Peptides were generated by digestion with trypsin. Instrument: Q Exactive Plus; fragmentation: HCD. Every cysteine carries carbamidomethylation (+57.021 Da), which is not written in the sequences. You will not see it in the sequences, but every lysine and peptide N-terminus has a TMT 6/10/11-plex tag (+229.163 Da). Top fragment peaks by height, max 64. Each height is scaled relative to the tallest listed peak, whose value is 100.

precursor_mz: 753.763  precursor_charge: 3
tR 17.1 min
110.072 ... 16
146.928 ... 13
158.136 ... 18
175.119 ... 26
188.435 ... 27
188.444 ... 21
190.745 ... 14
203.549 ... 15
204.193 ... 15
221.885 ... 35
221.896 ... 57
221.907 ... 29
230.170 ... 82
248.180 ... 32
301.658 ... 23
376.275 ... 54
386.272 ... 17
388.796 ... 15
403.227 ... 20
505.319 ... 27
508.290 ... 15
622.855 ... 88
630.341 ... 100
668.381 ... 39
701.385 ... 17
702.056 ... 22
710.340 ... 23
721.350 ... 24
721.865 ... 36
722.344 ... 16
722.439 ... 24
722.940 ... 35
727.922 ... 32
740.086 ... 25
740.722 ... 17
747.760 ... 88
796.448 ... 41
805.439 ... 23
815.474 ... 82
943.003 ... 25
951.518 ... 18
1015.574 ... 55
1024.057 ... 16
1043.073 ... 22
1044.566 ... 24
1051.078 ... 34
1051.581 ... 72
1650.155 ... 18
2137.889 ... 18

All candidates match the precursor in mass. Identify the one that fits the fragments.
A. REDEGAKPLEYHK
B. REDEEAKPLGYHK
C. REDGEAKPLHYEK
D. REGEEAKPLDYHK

Final answer: C, REDGEAKPLHYEK. b and y ions that find a matching peak: 11 for A, 4 for B, 14 for C and 3 for D.

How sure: 0.99
What each peak is: y1 +K at 376.275 | y2 +E at 505.319 | y3 +Y at 668.381 | y4 +H at 805.439 | y4(2+) at 403.227 | y6 +PL at 1015.574 | y6(2+) at 508.290 | y8(2+) +AK at 722.439 | y10(2+) +GE at 815.474 | b1 +R at 386.272 | b3 +ED at 630.341 | b7(2+) at 622.855 | b9(2+) +PL at 727.922 | b10(2+) +H at 796.448 | p-H2O(3+) at 747.760 | Imm-H at 110.072 | cleaved tag at 230.170 | y8(2+) isotope at 722.940